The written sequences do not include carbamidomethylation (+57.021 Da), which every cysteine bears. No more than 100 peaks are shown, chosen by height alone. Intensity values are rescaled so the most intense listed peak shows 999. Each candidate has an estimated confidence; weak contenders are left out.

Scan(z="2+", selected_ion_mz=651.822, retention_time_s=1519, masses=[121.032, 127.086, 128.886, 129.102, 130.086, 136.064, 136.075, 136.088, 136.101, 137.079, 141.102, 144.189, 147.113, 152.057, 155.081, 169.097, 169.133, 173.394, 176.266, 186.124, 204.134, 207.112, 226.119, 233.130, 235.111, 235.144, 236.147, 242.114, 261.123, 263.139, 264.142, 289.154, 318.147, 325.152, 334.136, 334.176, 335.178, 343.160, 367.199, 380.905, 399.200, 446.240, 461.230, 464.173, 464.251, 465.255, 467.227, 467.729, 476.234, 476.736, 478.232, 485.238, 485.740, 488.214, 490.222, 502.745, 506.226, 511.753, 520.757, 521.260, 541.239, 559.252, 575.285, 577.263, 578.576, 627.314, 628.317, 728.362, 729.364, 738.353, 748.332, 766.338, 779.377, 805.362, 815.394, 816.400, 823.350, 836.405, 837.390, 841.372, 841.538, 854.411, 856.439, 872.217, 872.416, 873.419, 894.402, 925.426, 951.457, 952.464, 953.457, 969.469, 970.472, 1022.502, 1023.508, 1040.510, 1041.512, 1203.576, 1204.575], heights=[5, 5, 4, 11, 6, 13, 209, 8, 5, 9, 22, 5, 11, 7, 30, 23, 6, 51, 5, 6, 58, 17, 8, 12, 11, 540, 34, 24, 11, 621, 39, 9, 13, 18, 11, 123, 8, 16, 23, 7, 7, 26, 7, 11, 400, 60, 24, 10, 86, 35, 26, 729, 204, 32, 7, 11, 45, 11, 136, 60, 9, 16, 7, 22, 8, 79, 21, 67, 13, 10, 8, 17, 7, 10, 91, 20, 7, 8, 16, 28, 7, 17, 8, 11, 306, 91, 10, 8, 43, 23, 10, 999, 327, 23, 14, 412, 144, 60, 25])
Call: VYAPGSTYPYGK, probability 99%
Mods: none; Elemental formula: C62H87N13O18; Matched intensity: 92%; Source protein: Heme-binding protein A (hbpA, A0A0D8FTQ9); Location: 133-144; Precursor neutral mass: 1301.629 Da
Identified fragments: {"127.086": "int(PG-CO)", "129.102": "y1-H2O", "130.086": "y1-NH3", "136.075": "Imm-Y", "137.079": "Imm-Y iso1", "141.102": "int(AP-CO)", "147.113": "y1", "155.081": "int(PG)", "169.097": "int(AP)", "186.124": "y2-H2O", "204.134": "y2", "226.119": "int(APG)", "233.130": "int(YP-CO)", "235.144": "a2", "236.147": "a2 iso1", "242.114": "int(PGS)", "261.123": "int(YP)", "263.139": "b2", "264.142": "b2 iso1", "318.147": "int(PYG)", "334.176": "b3", "335.178": "b3 iso1", "343.160": "int(PGST)", "367.199": "y3", "399.200": "y7-H2O^2+", "446.240": "y4-H2O", "464.251": "y4", "465.255": "y4 iso1", "476.234": "y9-H2O^2+", "476.736": "y9-H2O^2+ iso1", "485.238": "y9^2+", "485.740": "y9^2+ iso1", "506.226": "int(PGSTY)", "511.753": "y10-H2O^2+", "520.757": "y10^2+", "521.260": "y10^2+ iso1", "575.285": "b6", "627.314": "y5", "628.317": "y5 iso1", "728.362": "y6", "729.364": "y6 iso1", "815.394": "y7", "816.400": "y7 iso1", "854.411": "y8-H2O", "872.416": "y8", "873.419": "y8 iso1", "951.457": "y9-H2O", "952.464": "y9-H2O iso1", "969.469": "y9", "970.472": "y9 iso1", "1022.502": "y10-H2O", "1023.508": "y10-H2O iso1", "1040.510": "y10", "1041.512": "y10 iso1", "1203.576": "y11", "1204.575": "y11 iso1"}

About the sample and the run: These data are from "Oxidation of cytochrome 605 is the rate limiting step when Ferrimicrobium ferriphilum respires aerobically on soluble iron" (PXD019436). Biological source: Ferrimicrobium acidiphilum DSM 19497. Sample conditions: run type: fraction series; strain: DSM 19497; material: cells; fraction: basic reverse phase fraction 08. Digestion was done with trypsin. Spectra were acquired by HCD fragmentation; the instrument was Orbitrap Fusion.